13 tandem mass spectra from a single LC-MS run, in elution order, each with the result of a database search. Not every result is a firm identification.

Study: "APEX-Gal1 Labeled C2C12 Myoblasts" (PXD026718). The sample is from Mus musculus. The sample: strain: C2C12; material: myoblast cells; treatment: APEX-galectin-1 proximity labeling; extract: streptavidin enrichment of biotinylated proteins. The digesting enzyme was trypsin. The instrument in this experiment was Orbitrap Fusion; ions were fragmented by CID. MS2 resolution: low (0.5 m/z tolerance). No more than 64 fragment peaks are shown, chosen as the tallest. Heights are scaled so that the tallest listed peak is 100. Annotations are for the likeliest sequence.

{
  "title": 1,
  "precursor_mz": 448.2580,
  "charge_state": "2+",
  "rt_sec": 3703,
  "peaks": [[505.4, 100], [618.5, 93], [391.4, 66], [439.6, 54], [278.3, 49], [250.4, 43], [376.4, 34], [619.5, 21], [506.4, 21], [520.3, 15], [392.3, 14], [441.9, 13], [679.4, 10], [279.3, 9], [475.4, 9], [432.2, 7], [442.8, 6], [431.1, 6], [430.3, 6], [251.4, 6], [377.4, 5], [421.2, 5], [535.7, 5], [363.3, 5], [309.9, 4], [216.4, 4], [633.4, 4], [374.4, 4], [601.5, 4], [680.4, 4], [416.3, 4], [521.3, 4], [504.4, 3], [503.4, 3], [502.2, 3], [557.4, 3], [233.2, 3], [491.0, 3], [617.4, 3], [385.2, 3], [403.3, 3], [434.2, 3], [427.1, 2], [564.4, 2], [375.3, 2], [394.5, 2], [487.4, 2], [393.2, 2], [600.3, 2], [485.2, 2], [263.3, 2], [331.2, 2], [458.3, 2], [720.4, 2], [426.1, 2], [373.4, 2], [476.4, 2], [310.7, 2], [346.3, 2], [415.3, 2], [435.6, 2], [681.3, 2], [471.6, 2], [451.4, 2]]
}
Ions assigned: no ion series assigned
Sequence: unknown

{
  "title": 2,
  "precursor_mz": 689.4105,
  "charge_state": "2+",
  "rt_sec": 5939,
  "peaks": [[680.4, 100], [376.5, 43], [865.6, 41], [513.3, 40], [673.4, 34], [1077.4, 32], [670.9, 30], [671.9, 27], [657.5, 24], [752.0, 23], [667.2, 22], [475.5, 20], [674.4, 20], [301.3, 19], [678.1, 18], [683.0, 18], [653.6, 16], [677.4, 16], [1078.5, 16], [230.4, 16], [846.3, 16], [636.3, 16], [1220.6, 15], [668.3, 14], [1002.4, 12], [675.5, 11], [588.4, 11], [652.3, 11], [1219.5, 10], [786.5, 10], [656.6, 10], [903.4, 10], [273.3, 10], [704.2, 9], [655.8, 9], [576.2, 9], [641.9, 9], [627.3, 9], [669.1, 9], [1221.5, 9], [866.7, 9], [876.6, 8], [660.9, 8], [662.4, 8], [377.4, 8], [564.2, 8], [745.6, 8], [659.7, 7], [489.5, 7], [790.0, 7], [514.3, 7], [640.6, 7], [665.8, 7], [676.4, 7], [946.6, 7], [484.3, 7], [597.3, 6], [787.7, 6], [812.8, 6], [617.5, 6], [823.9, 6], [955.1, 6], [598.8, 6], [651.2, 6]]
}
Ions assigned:
475.5,y2+
588.4,y3+
865.6,y5+
1077.4,y7+
301.3,b1+
513.3,b3+
627.3,b4+
903.4,b6+
273.3,a1+
376.5,y1+ or y4++
680.4,precursor-H2O++
514.3,b3+ iso1
866.7,y5+ iso1
1078.5,y7+ iso1
Sequence: [+229.1629]-APDNYIVK[+229.1629] [0.70]

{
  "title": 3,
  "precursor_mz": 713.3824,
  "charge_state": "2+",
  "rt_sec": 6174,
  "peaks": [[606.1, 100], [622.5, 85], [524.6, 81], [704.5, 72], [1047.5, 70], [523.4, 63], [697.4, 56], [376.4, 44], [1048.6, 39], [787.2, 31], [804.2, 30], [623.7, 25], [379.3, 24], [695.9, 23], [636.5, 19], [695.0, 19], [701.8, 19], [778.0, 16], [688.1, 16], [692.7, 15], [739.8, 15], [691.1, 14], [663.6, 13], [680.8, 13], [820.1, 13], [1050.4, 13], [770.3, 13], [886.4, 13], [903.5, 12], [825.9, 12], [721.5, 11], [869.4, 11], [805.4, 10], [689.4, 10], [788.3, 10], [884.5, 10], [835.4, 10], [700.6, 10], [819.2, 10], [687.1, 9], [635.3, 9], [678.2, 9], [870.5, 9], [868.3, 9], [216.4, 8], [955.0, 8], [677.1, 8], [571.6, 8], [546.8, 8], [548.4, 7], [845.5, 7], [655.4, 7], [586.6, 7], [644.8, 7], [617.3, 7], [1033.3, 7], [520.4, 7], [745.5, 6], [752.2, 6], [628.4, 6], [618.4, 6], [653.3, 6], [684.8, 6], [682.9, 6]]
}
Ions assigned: no ion series assigned
Sequence: not identified

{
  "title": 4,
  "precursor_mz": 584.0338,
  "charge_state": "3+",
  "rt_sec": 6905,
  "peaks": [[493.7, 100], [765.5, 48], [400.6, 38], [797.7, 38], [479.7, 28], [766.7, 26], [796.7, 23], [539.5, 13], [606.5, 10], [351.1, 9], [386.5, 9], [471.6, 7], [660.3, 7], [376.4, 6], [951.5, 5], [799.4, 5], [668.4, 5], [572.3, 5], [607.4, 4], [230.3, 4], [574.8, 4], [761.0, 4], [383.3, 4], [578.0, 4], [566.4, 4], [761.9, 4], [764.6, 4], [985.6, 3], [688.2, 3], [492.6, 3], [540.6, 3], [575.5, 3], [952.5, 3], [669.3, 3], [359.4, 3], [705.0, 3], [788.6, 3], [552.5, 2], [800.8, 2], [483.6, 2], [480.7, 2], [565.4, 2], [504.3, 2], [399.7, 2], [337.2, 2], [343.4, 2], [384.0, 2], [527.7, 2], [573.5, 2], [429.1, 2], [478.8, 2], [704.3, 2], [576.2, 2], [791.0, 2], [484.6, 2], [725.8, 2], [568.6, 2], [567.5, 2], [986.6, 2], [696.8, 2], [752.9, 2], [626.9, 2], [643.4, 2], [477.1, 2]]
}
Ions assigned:
376.4,y1+
539.5,y2+
668.4,y3+
765.5,y4+
383.3,y4++
951.5,y5+
343.4,b1+
351.1,b2++
400.6,b3++
985.6,b4+
493.7,b4++
606.5,b6++
688.2,b7++
540.6,y2+ iso1
766.7,y4+ iso1
952.5,y5+ iso1
986.6,b4+ iso1
Sequence: [+229.1629]-LK[+229.1629]VWPEYK[+229.1629] [0.95]
Modified residues: a TMT 6/10/11-plex tag on the N-terminus, a TMT 6/10/11-plex tag on K2 and a TMT 6/10/11-plex tag on K8
Precursor mass error: -0.1 ppm
Explained intensity: 56%
Protein: T-lymphocyte activation antigen CD80 (Cd80, Q00609)
Residues: 85-92

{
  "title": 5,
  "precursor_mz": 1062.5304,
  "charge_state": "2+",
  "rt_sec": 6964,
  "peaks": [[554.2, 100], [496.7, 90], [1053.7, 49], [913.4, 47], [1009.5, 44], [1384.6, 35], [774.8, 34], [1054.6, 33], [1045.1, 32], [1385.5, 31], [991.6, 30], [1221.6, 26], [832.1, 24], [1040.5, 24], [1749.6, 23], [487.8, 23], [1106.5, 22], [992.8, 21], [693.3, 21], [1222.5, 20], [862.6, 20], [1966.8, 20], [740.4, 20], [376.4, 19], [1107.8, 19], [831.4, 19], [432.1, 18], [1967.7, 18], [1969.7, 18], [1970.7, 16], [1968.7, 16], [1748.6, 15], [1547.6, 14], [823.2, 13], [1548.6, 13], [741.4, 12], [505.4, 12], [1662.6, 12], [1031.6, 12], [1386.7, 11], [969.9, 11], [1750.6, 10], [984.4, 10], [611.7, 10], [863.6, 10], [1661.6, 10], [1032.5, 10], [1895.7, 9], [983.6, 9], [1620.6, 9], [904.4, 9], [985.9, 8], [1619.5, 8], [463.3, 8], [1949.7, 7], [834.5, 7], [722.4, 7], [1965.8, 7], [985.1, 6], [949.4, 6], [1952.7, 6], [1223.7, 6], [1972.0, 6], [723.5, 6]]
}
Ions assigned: no ion series assigned
Sequence: no reliable match

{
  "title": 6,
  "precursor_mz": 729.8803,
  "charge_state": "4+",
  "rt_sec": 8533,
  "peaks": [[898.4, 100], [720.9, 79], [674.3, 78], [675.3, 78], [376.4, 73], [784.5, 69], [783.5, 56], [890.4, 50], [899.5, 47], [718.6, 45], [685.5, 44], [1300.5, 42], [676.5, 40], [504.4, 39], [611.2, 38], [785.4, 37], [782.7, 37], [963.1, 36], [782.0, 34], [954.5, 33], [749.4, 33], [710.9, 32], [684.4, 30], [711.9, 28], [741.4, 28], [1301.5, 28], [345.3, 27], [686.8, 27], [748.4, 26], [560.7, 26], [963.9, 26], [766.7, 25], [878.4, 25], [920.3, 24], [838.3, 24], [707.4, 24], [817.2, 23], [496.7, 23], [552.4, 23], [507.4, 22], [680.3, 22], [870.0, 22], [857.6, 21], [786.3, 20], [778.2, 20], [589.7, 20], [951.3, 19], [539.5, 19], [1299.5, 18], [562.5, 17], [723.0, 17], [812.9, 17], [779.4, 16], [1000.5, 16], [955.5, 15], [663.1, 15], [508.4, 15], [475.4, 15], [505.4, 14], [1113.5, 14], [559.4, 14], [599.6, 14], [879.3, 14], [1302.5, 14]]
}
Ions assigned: no ion series assigned
Sequence: unassigned

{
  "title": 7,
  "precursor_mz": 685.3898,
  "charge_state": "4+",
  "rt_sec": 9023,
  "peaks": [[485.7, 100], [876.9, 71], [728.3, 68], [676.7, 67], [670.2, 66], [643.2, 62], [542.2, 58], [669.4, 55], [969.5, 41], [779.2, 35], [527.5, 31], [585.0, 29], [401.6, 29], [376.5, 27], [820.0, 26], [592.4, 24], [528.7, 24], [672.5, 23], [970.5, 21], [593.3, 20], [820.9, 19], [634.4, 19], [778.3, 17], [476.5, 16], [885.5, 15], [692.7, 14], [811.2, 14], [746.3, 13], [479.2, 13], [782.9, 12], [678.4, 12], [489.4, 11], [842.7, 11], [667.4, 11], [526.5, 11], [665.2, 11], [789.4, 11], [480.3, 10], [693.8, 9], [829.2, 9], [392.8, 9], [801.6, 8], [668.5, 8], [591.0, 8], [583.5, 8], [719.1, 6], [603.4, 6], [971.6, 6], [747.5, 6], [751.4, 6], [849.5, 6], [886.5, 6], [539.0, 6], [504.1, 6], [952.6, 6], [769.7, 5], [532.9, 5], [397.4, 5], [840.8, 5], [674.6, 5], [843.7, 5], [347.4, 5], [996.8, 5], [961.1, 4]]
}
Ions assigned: no ion series assigned
Sequence: no confident match

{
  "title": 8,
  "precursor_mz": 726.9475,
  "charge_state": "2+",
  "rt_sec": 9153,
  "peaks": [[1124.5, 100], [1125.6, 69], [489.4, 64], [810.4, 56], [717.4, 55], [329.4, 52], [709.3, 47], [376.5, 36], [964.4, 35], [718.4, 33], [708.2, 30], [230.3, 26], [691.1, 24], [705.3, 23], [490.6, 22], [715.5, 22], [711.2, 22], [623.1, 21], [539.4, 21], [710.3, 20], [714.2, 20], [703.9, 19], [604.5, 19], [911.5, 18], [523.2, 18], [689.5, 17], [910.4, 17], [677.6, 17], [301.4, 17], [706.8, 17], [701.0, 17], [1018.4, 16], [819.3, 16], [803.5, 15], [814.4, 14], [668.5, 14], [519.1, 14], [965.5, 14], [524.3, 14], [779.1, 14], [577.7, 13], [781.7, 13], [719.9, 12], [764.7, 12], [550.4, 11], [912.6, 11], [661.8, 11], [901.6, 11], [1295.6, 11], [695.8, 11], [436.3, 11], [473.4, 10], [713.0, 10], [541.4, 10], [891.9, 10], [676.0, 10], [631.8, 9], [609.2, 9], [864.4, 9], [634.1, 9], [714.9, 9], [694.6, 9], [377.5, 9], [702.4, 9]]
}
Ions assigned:
376.5,y1+
489.4,y2+
604.5,y3+
717.4,y4+
864.4,y5+
1124.5,y7+
329.4,b1+
964.4,b6+
301.4,a1+
377.5,y1+ iso1
965.5,b6+ iso1
1125.6,y7+ iso1
Sequence: [+229.1629]-VPYFIDLK[+229.1629] [0.85]
Modified residues: a TMT 6/10/11-plex tag on the N-terminus and a TMT 6/10/11-plex tag on K8
Precursor mass error: +0.7 ppm
Explained intensity: 36%
Protein: Lysophosphatidylserine lipase ABHD12 (Abhd12, Q99LR1)
Residues: 108-115

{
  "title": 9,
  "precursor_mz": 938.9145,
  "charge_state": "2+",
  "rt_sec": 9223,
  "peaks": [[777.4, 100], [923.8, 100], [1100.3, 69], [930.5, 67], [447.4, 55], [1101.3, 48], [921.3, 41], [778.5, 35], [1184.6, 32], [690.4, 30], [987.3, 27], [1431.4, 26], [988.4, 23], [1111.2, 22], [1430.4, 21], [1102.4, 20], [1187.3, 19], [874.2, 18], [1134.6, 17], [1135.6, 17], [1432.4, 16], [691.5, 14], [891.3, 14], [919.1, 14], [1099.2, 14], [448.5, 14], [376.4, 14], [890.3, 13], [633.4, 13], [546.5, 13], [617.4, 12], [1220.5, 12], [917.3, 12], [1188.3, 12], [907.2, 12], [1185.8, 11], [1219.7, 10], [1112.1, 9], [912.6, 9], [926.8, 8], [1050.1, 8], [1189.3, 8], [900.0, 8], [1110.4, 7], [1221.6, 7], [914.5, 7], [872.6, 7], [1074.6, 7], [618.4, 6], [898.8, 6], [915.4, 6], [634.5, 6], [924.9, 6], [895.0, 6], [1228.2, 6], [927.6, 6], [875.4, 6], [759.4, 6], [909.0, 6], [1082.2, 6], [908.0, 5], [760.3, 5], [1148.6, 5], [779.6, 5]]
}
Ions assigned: no ion series assigned
Sequence: no reliable match

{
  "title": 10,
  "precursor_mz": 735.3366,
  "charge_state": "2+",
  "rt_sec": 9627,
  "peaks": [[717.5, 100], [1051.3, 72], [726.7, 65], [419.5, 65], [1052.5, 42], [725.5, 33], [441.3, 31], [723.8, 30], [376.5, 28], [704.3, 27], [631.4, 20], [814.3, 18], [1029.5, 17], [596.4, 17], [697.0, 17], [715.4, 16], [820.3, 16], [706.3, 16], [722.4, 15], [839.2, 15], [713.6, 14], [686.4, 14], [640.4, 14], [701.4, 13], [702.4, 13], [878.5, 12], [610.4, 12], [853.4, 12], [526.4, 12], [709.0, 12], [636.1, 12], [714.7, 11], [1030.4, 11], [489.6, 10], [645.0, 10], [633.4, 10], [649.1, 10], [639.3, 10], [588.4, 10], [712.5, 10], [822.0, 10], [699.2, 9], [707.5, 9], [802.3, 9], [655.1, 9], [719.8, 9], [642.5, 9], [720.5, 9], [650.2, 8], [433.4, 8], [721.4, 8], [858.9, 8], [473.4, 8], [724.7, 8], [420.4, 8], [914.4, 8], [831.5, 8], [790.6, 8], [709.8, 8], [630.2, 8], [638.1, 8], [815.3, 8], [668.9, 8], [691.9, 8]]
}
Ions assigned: no ion series assigned
Sequence: no peptide assigned

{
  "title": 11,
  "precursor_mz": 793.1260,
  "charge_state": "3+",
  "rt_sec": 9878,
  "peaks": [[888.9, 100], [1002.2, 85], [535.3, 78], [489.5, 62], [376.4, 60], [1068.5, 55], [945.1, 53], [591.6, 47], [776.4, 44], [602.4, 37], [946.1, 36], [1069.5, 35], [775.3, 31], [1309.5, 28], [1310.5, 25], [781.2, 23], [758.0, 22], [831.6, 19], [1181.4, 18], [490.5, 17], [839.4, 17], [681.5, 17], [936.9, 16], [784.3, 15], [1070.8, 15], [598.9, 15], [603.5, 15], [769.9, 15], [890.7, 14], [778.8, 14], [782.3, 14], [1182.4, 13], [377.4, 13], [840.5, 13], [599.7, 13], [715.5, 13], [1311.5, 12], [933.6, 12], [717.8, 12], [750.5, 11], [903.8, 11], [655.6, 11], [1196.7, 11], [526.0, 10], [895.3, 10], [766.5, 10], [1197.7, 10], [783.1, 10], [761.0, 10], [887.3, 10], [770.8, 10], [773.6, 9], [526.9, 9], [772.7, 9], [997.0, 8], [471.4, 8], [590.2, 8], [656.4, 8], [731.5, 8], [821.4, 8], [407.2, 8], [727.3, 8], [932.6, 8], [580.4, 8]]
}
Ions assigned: no ion series assigned
Sequence: no confident match

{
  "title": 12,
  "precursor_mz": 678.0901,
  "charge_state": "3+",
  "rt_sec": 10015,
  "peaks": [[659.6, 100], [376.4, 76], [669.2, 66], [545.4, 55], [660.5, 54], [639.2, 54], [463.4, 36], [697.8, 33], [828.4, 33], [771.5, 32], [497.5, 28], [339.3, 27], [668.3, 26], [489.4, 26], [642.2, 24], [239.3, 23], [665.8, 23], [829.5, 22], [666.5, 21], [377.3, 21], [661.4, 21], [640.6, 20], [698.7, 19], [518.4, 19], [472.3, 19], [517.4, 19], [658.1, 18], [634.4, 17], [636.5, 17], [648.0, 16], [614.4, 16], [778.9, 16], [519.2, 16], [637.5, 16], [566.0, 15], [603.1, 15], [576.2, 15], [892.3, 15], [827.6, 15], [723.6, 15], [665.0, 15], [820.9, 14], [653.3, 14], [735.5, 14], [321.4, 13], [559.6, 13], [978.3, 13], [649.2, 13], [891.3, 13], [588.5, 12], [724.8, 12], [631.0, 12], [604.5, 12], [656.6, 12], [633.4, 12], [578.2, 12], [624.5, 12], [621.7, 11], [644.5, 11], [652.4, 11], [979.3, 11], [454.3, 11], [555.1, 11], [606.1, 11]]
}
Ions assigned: no ion series assigned
Sequence: unassigned

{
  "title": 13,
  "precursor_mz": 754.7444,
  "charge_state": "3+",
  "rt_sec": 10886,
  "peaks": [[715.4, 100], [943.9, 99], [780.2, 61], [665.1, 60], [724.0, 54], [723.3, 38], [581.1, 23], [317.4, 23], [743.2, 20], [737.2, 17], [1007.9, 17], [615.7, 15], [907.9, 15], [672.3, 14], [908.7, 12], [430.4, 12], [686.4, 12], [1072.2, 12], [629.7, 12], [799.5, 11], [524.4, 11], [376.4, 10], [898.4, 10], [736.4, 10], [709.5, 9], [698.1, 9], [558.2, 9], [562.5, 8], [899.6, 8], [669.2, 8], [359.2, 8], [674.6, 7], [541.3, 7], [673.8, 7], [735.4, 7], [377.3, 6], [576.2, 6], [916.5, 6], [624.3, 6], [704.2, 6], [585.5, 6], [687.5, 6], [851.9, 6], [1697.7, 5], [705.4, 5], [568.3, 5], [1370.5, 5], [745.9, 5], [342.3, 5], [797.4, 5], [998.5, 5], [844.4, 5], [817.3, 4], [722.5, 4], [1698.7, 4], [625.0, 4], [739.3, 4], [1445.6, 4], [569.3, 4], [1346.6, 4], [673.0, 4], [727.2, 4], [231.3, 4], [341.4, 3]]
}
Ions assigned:
576.2,y5+
704.2,y6+
817.3,y7+
916.5,y8+
317.4,b1+
568.3,b4+
524.4,b9++
581.1,b10++
624.3,b11++
1346.6,b12+
1445.6,b13+
723.3,b13++
780.2,b14++
907.9,b16++
943.9,b17++
1007.9,b18++
1072.2,b19++
359.2,y3-H2O+
558.2,y5-H2O+
686.4,y6-H2O+
799.5,y7-H2O+
898.4,y8-H2O+
615.7,b11-H2O++
665.1,b12-H2O++ or b5+
687.5,y6-H2O+ iso1
Sequence: [+229.1629]-SPPGPPLDGLSVVLQQAQET [0.90]
Modified residues: a TMT 6/10/11-plex tag on the N-terminus
Precursor mass error: +0.3 ppm
Explained intensity: 53%
Protein: Cell adhesion molecule-related/down-regulated by oncogenes (Cdon, Q32MD9)
Residues: 1231-1250